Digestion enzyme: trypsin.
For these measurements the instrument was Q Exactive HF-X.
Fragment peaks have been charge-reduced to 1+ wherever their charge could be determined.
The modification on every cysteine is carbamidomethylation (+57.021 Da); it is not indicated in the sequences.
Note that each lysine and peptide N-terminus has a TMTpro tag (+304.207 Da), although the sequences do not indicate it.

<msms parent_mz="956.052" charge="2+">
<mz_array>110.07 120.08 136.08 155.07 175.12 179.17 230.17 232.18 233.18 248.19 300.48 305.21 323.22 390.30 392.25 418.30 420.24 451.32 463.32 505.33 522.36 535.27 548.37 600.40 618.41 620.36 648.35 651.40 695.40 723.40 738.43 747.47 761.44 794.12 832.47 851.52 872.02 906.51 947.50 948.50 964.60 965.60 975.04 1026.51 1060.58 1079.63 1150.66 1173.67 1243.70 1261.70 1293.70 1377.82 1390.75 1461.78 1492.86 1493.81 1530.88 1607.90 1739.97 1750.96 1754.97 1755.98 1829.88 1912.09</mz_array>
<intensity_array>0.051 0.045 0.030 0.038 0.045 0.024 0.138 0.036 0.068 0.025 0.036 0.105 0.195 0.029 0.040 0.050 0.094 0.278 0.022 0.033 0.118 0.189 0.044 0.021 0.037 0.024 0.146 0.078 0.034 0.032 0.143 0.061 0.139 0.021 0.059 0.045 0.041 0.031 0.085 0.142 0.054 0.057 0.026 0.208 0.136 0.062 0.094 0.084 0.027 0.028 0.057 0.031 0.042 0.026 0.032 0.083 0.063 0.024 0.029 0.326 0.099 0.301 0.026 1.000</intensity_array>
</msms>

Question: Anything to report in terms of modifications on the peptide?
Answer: No, there is none to report.

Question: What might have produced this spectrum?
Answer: DDLIADLLSEAK 99%

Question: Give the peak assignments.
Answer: 451.32 y1+; 522.36 y2+; 651.40 y3+; 738.43 y4+; 851.52 y5+; 964.60 y6+; 1079.63 y7+; 1150.66 y8+; 420.24 b1+; 535.27 b2+; 648.35 b3+; 761.44 b4+; 832.47 b5+; 947.50 b6+; 1060.58 b7+; 1173.67 b8+; 505.33 y2-NH3+; 392.25 a1+; 620.36 a3+; 305.21 tag ion; 965.60 y6+ iso1

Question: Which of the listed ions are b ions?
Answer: b1, b2, b3, b4, b5, b6, b7 and b8.